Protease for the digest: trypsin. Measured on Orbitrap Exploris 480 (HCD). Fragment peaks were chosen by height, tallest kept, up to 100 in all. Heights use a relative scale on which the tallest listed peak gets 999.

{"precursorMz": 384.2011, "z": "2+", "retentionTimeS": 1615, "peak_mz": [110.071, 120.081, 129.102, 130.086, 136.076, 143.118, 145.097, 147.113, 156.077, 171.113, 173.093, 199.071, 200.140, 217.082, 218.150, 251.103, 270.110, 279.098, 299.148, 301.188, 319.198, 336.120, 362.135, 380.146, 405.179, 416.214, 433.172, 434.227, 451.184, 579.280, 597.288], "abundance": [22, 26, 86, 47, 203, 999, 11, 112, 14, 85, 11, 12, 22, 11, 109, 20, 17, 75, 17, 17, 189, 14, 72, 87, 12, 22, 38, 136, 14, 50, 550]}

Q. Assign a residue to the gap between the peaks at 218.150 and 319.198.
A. The observed gap, 101.048, agrees with the residue mass of threonine (T), 101.048.

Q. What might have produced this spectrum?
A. {"GIYDTAK": "high"}

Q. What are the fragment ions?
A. y1 (147.113) | y2 (218.150) | y3 (319.198) | y4 (434.227) | y5 (597.288) | y5^2 (299.148) | b2 (171.113) | y1-H2O (129.102) | y1-NH3 (130.086) | y2-H2O (200.140) | y3-H2O (301.188) | y4-H2O (416.214) | y5-H2O (579.280) | a2 (143.118) | internal TA-CO (145.097) | internal TA (173.093) | internal DT-H2O (199.071) | internal DT (217.082) | internal YD-CO (251.103) | internal YD (279.098) | internal YDT-H2O (362.135) | internal YDT (380.146) | internal YDTA (451.184) | imm. Y (136.076)

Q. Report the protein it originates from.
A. ADP/ATP translocase (si:dkey-251i10.1, A0A8M1NEI2), residues 194 to 200; the same sequence is also encoded elsewhere (other genes: 2).